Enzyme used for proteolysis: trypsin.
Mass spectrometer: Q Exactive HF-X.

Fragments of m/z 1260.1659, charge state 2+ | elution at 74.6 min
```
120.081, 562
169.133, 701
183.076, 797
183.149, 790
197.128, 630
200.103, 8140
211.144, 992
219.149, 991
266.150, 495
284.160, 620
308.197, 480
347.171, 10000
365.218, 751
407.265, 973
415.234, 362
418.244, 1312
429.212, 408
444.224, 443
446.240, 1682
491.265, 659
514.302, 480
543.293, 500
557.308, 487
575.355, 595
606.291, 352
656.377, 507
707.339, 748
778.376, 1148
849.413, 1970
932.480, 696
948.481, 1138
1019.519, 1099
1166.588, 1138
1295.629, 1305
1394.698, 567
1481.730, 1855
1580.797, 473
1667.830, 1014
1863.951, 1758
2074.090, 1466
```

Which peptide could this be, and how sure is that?
AQFVPLPVSVSVEFAVAATDC(cam)IAK
P(correct): 0.99

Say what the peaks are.
m/z 120.081: immonium F
m/z 169.133: internal VP-CO
m/z 183.076: b2-NH3
m/z 183.149: internal PL-CO
m/z 197.128: internal VP
m/z 200.103: b2
m/z 211.144: internal PL
m/z 266.150: internal PVS-H2O
m/z 284.160: internal PVS
m/z 308.197: internal PLP
m/z 347.171: b3
m/z 407.265: internal VPLP
m/z 418.244: a4
m/z 429.212: b4-NH3
m/z 446.240: b4
m/z 491.265: y4
m/z 543.293: b5
m/z 606.291: y5
m/z 656.377: b6
m/z 707.339: y6
m/z 778.376: y7
m/z 849.413: y8
m/z 932.480: y18 2+
m/z 948.481: y9
m/z 1019.519: y10
m/z 1166.588: y11
m/z 1295.629: y12
m/z 1394.698: y13
m/z 1481.730: y14
m/z 1580.797: y15
m/z 1667.830: y16
m/z 1863.951: y18
m/z 2074.090: y20

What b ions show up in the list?
b2, b3, b4, b5 and b6.

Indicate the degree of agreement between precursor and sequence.
Referenced to the computed m/z of 1260.1644, the error is +1.2 ppm.